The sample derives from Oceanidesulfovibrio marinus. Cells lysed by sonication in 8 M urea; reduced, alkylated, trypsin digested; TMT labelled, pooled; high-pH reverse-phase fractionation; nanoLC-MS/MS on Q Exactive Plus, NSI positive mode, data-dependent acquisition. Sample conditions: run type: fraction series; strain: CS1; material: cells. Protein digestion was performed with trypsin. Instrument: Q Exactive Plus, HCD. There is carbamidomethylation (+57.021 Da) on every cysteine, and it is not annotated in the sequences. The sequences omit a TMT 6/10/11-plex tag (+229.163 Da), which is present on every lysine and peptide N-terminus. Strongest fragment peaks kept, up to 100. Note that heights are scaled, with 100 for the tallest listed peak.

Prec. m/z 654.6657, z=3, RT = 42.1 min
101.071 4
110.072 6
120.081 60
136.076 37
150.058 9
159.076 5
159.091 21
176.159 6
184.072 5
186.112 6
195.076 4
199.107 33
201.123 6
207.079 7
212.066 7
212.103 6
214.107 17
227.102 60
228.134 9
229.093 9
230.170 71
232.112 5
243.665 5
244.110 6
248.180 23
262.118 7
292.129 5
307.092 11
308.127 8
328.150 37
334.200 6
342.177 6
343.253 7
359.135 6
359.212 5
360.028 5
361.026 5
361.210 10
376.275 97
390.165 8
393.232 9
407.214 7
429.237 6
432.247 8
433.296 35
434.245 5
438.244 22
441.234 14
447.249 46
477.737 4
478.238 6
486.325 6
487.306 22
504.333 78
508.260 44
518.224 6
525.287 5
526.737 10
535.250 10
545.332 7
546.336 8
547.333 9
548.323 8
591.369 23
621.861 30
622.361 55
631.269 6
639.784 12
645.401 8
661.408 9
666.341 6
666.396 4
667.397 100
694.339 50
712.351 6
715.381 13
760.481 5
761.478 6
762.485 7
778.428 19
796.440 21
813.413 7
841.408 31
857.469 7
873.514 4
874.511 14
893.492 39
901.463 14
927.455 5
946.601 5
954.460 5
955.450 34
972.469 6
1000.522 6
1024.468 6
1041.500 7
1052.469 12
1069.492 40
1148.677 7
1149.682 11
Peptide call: YDWFNNPEYQK
Conf.: secure
PTMs: only the fixed ones; Molecular formula: C87[13C]8H130N18[15N]2O25; Calculated mass: 1960.9725 Da; Explained intensity: 62%; Bonds covered: 10 of 10; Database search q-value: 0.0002; Neutral mass: 1960.975 Da; Stretches of unproven order: none
Peak identities: {"imm Q": 101.071, "imm F": 120.081, "imm Y": 136.076, "imm W": 159.091, "internal PE-CO": 199.107, "internal NP": 212.103, "internal PE": 227.102, "internal NN": 229.093, "tag ion": 230.170, "internal FN": 262.118, "internal YQ": 292.129, "y3^2": 334.200, "y1": 376.275, "internal PEY": 390.165, "b1": 393.232, "y5-H2O^2": 438.244, "y5^2": 447.249, "y2-H2O": 486.325, "y2-NH3": 487.306, "y2": 504.333, "b2": 508.260, "internal PEYQ": 518.224, "a3": 666.341, "y3": 667.397, "b3": 694.339, "y4-H2O": 778.428, "y4": 796.440, "a4": 813.413, "b4": 841.408, "y5": 893.492, "a5": 927.455, "b5": 955.450, "a6": 1041.500, "b6-NH3": 1052.469, "b6": 1069.492}